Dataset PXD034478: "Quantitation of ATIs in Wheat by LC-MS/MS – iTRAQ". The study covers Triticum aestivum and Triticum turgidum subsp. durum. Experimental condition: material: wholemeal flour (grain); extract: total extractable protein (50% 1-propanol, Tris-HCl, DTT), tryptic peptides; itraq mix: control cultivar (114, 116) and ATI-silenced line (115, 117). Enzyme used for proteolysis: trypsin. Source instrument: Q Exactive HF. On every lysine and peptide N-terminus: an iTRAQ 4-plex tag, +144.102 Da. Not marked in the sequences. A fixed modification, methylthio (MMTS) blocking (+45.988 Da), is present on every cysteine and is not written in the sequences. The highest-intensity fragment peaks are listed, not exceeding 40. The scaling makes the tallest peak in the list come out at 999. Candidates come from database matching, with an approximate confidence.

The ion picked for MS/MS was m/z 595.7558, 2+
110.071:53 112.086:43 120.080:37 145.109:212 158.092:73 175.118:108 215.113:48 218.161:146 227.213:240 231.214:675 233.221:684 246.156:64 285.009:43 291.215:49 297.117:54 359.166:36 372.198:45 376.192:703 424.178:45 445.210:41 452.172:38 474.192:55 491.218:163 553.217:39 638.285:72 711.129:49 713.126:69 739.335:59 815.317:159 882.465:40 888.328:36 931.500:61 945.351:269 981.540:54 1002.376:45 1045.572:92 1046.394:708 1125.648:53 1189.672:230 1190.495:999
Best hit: TGCTFDGSGR [99%]
Modified residues: only the fixed ones; Chemical formula: C44[13C]3H75N14[15N]O17S2; Mass error: -0.6 ppm; Bonds covered: 7 of 9; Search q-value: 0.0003; Neutral mass: 1189.497 Da; Residues the ladder does not order: G7-G9
Fragment assignments:
110.071 53 unknown
112.086 43 imm R-NH3
120.080 37 imm F
145.109 212 whole tag
158.092 73 y1-NH3
175.118 108 y1
215.113 48 y2-NH3
218.161 146 a1
227.213 240 unknown
231.214 675 unknown
233.221 684 unknown
246.156 64 b1
285.009 43 unknown
291.215 49 unknown
297.117 54 unknown
359.166 36 y4-NH3
372.198 45 unknown
376.192 703 y4
424.178 45 a3
445.210 41 unknown
452.172 38 b3
474.192 55 y5-NH3
491.218 163 y5
553.217 39 b4
638.285 72 y6
711.129 49 unknown
713.126 69 unknown
739.335 59 y7
815.317 159 b6
882.465 40 unknown
888.328 36 y8
931.500 61 unknown
945.351 269 y9
981.540 54 unknown
1002.376 45 unknown
1045.572 92 unknown
1046.394 708 unknown
1125.648 53 unknown
1189.672 230 unknown
1190.495 999 prec